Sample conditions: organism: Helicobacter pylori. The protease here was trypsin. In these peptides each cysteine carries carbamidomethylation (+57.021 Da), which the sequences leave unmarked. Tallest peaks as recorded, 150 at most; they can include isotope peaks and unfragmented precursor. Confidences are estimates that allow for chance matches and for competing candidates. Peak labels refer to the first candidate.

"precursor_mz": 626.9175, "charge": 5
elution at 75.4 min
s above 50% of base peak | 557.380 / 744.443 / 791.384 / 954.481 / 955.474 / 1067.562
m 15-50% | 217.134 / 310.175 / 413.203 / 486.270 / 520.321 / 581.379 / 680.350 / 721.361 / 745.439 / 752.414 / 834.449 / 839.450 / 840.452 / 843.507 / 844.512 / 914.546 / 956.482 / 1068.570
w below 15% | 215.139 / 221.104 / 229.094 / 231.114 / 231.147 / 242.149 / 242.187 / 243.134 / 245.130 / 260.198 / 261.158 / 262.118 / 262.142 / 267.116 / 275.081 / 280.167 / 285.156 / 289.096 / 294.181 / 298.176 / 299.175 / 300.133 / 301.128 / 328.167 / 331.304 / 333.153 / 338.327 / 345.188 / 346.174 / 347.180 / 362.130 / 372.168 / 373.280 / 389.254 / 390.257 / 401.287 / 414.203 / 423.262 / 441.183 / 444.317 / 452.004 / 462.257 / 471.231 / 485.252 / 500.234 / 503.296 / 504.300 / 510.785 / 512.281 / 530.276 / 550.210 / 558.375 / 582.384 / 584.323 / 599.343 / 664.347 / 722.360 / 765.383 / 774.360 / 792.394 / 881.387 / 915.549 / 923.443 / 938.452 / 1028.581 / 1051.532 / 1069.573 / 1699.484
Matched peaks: 260.198 is y2 +LK | 373.280 is y3 +L | 444.317 is y4 +A | 581.379 is y5 +H | 744.443 is y6 +Y | 843.507 is y7 +V | 914.546 is y8 +A | 1028.581 is y9 +N | 242.187 is b2 +KL | 389.254 is b3 +F | 503.296 is b4 +N | 791.384 is b6 +CQ | 938.452 is b7 +F | 486.270 is b4-NH3 | 774.360 is b6-NH3 | 285.156 is int ANV | 300.133 is int ANN | 333.153 is int FAN | 372.168 is int YHA | 471.231 is int AVYH | 485.252 is int YHAL | 550.210 is int FNCQ | 390.257 is b3+i | 504.300 is b4+i | 582.384 is y5+i | 792.394 is b6+i | 844.512 is y7+i | 915.549 is y8+i
Possible identities: {"KLFNCQFANVQAHSGSQANNAVYHALLK": "90%"}
Formula: C138H212N42O40S
Theoretical neutral mass: 3129.5567 Da
Mass error: -1.8 ppm
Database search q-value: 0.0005
Protein: Serine hydroxymethyltransferase (glyA, P56089)
Protein positions: 81-108
Order not shown by the fragments: K1-L2, C5-Q6, A8-N19, L27-K28